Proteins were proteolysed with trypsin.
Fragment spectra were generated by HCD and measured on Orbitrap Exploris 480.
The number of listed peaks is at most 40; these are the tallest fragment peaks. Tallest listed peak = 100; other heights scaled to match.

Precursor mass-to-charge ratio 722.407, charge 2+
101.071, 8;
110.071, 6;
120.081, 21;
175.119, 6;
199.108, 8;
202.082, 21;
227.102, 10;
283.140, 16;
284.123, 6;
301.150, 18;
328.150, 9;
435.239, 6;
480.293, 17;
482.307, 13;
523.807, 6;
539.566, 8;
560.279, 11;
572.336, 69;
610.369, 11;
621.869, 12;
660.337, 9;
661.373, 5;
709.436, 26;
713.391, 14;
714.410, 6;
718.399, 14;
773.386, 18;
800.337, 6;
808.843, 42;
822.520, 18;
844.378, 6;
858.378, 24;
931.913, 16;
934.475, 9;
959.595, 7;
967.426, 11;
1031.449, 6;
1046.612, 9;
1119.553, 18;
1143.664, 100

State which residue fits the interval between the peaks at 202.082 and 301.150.
Peak-to-peak difference 99.068; matches valine (V), residue mass 99.068.

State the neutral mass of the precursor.
From (m/z − 1.00728) × 2 we get 1442.799 Da.

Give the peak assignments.
175.119 y(1) +R | 482.307 y(4) +PLP | 610.369 y(5) +Q | 709.436 y(6) +V | 822.520 y(7) +I | 480.293 y(8)(2+) +H | 1046.612 y(9) +S | 523.807 y(9)(2+) | 1143.664 y(10) +P | 572.336 y(10)(2+) | 621.869 y(11)(2+) +V | 202.082 b(2) +NS | 301.150 b(3) +V | 283.140 b(3)-H2O | 284.123 b(3)-NH3 | 435.239 internal-PSHI | 101.071 immonium Q | 110.071 immonium H

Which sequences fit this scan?
NSVPSHIVQPLPR - 99%

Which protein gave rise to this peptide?
Organic solvent tolerance-like N-terminal domain-containing protein (Amuc_0678, B2UPY0), residues 21 to 33.

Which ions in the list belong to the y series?
y1, y4, y5, y6, y7, y8, y9, y10 and y11.

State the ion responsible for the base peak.
The ion y(10) accounts for m/z 1143.664: the last 10 residues (PSHIVQPLPR), charge 1+.

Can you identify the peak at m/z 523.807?
m/z 523.807 is assigned as y(9)(2+), that is, the last 9 residues (SHIVQPLPR), charge 2+.